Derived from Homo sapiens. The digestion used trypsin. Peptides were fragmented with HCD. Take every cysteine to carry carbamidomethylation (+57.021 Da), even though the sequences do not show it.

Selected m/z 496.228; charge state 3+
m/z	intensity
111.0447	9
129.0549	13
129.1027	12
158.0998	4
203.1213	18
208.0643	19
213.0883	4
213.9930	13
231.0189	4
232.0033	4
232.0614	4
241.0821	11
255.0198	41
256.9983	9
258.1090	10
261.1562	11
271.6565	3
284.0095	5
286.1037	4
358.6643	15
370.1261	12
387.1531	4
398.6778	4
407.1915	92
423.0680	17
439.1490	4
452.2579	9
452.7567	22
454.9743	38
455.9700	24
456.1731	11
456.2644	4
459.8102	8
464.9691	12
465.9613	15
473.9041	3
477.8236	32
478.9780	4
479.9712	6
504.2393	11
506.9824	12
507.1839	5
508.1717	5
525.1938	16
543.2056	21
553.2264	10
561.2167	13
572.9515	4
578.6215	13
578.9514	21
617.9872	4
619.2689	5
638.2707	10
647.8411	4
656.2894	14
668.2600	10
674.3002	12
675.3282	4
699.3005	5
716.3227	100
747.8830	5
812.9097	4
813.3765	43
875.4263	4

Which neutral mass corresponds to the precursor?
The neutral mass is 1485.662 Da, from (m/z − 1.00728) × 3.

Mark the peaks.
261.1562 y2, 504.2393 y4, 619.2689 y5, 716.3227 y6, 358.6643 y6(2+), 813.3765 y7, 407.1915 y7(2+), 258.1090 b2, 387.1531 b3, 561.2167 b5, 674.3002 b6, 129.1027 y1-18, 699.3005 y6-17, 398.6778 y7-17(2+), 241.0821 b2-17, 370.1261 b3-17, 456.1731 b4-18, 543.2056 b5-18, 656.2894 b6-18, 213.0883 int(PD), 553.2264 int(PPDNE)

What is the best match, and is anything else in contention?
1. QEESSLPPDNENK, very strong, 99%